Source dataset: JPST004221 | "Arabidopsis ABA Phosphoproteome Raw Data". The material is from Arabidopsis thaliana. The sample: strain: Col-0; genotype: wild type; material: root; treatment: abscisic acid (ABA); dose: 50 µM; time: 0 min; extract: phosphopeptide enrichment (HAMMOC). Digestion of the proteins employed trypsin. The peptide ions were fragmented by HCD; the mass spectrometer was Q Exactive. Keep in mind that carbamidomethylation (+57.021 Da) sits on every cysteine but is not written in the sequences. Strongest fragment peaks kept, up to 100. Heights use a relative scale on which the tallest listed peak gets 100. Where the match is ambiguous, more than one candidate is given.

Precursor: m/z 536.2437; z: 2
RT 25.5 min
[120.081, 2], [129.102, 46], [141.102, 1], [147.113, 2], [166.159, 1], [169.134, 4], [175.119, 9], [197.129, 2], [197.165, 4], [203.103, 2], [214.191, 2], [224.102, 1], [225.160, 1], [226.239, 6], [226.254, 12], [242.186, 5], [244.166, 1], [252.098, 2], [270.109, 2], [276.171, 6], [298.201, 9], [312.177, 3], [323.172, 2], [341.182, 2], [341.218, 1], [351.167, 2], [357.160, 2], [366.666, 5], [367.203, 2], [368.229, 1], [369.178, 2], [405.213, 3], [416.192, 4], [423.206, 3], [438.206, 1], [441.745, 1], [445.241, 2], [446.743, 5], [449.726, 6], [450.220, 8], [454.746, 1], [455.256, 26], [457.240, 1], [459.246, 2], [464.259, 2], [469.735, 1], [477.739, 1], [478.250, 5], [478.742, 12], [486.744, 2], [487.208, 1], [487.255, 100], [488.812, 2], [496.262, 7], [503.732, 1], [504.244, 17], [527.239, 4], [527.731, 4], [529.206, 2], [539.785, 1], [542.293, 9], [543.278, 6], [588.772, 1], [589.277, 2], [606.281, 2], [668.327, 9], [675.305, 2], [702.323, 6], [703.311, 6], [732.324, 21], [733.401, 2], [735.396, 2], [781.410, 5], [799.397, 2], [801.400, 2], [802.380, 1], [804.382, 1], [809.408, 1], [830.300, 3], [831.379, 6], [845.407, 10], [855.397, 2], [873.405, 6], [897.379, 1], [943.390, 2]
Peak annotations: y1 +R at 175.119, y2 +H at 312.177, y3 +F at 459.246, y4 +M(ox) at 606.281, y6 +GS(ph) at 830.300, y7 +I at 943.390, b2 +KI at 242.186, y5-H3PO4 at 675.305, y6-H3PO4 at 732.324, y6-H3PO4(2+) at 366.666, y7-H3PO4 at 845.407, y7-H3PO4(2+) at 423.206, b2-NH3 at 225.160, b4-H3PO4 at 368.229, b7-H3PO4 at 799.397, a2 at 214.191, prec-H3PO4(2+) at 487.255, prec-CH4SO(2+) at 504.244, prec-H2O(2+) at 527.239, prec-NH3(2+) at 527.731, immonium F at 120.081
Shortlist:
  KIGS(ph)M(ox)FHR	0.99
Mods: phosphorylation on S4 and oxidation on M5
Monoisotopic mass: 1070.4733 Da
Intensity explained: 42%
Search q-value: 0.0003
Neutral mass: 1070.473 Da